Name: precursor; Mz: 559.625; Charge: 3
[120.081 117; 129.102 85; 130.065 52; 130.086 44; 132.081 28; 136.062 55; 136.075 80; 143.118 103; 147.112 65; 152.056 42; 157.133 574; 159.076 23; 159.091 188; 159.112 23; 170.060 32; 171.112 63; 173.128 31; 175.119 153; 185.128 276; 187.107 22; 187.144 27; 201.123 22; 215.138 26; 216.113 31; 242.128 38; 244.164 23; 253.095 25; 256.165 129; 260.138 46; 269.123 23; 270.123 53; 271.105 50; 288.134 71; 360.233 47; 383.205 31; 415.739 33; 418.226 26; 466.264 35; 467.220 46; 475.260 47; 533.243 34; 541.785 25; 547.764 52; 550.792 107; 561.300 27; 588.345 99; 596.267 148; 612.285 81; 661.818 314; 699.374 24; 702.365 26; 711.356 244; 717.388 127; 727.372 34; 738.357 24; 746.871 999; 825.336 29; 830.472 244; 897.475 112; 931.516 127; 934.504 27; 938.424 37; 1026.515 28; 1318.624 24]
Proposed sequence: AIAVVERLNDEYER
Match confidence: 0.99
Modifications: none
Chemical formula: C72H117N21O25
Monoisotopic mass: 1675.8529 Da
Neutral mass: 1675.853 Da
Residues whose order the peaks leave open: A1-I2, N9-D10, Y12-E13
Peaks accounted for: 746.871 y12^2, 157.133 a2, 661.818 y10^2, 185.128 b2, 711.356 y11^2, 175.119 y1, 596.267 y4, 256.165 b3, 143.118 AV-28 internal, 612.285 y9^2, 136.075 imm. Y, 171.112 AV internal, 547.764 y8^2, 467.220 y3, 938.424 y7, 825.336 y6, 738.357 y12-17^2

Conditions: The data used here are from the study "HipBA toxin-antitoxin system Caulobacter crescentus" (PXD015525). The biological material was derived from Caulobacter vibrioides NA1000. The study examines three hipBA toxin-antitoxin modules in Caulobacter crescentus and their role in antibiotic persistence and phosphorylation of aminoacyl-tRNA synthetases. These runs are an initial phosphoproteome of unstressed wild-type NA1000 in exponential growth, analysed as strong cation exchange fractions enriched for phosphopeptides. Experimental condition: strain: NA1000; material: cells; genotype: wild type; time: exponential phase; medium: PYE; extract: SCX fraction, IMAC phosphopeptide enrichment. Peptides were produced with trypsin as the protease. Spectra were recorded on Q Exactive using HCD fragmentation.